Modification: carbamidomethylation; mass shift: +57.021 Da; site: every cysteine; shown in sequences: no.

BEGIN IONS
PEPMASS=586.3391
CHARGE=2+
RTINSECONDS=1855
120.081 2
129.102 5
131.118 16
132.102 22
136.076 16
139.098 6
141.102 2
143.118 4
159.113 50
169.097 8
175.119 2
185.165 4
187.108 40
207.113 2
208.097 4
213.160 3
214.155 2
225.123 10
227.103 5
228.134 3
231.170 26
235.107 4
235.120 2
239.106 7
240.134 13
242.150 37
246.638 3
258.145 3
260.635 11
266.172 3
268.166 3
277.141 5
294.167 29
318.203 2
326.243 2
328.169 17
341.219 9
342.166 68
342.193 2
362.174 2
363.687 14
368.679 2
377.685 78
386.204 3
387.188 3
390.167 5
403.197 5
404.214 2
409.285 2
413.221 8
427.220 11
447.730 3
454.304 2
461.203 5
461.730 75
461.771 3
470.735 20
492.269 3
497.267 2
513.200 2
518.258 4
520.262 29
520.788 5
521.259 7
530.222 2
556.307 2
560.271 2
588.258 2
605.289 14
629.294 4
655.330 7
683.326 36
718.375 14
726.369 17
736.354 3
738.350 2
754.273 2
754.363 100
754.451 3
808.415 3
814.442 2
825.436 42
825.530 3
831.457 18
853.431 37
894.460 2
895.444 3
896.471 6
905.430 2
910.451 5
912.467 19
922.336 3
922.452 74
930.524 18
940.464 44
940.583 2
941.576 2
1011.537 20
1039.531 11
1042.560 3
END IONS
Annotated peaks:
404.21 y3
518.26 y4
605.29 y5
718.38 y6
831.46 y7
930.52 y8
242.15 b2
341.22 b3
454.30 b4
129.10 y1-H2O
258.15 y2-H2O
386.20 y3-H2O
387.19 y3-NH3
588.26 y5-NH3
520.79 y9-H2O²⁺
225.12 b2-NH3
214.16 a2
Peptide call: LQVLISNQEK (90%)
Elemental formula: C51H90N14O17
Mass error: +2.4 ppm
Share of listed intensity explained: 12%
Bond coverage: 6 of 9
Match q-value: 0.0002
From protein: Importin-7 (IPO7, O95373)
Location: 521-530
Species: Homo sapiens
Measured neutral mass: 1170.664 Da
Order not shown by the fragments: L1-Q2, Q8-K10

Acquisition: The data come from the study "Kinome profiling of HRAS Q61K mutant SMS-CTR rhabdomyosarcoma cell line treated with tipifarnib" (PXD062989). Material from Homo sapiens was analysed. Sample conditions: strain: SMS-CTR; material: rhabdomyosarcoma cell line; genotype: HRAS Q61K mutant; extract: multiplexed kinase inhibitor bead enrichment. Proteins were proteolysed with trypsin. Instrument and fragmentation method: Q Exactive HF, HCD.